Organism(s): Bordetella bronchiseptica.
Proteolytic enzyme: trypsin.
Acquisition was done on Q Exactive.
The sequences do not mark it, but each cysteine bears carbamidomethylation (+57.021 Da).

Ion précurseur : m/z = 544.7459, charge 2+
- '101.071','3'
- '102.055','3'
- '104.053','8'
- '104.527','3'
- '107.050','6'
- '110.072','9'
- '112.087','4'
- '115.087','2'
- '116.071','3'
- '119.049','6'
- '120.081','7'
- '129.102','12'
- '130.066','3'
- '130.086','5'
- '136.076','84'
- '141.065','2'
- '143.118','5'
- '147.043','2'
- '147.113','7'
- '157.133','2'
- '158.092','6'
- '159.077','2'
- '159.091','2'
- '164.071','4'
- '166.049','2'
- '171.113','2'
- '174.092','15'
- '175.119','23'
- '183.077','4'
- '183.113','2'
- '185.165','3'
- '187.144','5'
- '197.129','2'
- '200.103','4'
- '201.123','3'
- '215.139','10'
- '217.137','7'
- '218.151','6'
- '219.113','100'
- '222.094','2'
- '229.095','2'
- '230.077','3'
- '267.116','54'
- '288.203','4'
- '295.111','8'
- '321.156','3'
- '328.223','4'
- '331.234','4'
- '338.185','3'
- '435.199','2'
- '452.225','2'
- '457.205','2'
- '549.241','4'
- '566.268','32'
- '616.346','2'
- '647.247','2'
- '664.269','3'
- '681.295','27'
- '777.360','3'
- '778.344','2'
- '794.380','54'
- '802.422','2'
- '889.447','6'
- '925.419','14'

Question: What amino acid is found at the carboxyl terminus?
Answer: Arginine, R.

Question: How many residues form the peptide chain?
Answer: Its length is 8 residues.

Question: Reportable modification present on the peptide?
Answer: No modifications to list.

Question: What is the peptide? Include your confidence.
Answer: YMLDNNYR (confident)

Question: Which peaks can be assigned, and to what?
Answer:
y1 175.12
y2 338.19
y3 452.23
y4 566.27
y5 681.30
y6 794.38
y7 925.42
b2 295.11
y1-NH3 158.09
y2-NH3 321.16
y3-NH3 435.20
y4-NH3 549.24
y5-NH3 664.27
y6-NH3 777.36
a2 267.12
internal NN 229.10
internal DN 230.08
internal LDNN 457.21
imm. M 104.05
imm. R-NH3 112.09
imm. Y 136.08